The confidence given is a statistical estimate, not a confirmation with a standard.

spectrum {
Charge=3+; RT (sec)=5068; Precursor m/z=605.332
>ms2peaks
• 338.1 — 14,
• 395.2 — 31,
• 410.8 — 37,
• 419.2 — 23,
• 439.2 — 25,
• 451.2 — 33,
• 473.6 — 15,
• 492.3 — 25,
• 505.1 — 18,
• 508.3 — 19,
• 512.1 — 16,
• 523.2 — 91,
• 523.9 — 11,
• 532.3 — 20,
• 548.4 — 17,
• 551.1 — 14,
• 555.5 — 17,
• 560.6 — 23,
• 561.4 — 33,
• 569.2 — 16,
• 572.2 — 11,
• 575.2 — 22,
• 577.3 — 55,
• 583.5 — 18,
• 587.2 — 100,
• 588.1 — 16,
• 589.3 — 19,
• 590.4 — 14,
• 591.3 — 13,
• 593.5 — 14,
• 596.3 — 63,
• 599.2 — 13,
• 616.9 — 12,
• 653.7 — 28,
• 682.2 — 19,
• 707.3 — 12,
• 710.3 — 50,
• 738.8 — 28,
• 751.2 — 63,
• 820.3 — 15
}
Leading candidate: (+304.21)-AAM(+15.99)LLGSVGDALGYR (0.90)
Calculated monoisotopic mass: 1812.9729 Da
Explained intensity: 25%
Cleavages seen: 5 of 14
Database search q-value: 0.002
Protein: Inactive ADP-ribosyltransferase ARH2 (ADPRHL1, Q8NDY3)
Location: 6-20
Observed mass: 1812.974 Da
Residues the ladder does not order: A1-L4, L5-V8, G9-A11, Y14-R15
Annotation:
y2+	338.1
y3+	395.2
y4+	508.3
y7+	751.2
b4+	707.3
b8++	532.3
b12++	710.3
b13++	738.8
a2+	419.2
b5+ or b14++	820.3

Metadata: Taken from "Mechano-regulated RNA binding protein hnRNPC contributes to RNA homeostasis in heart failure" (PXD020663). The sample was obtained from Homo sapiens. Digestion of the proteins employed trypsin. MS instrument: Orbitrap Fusion Lumos | fragmentation: CID. Fragment tolerance: 0.5 m/z.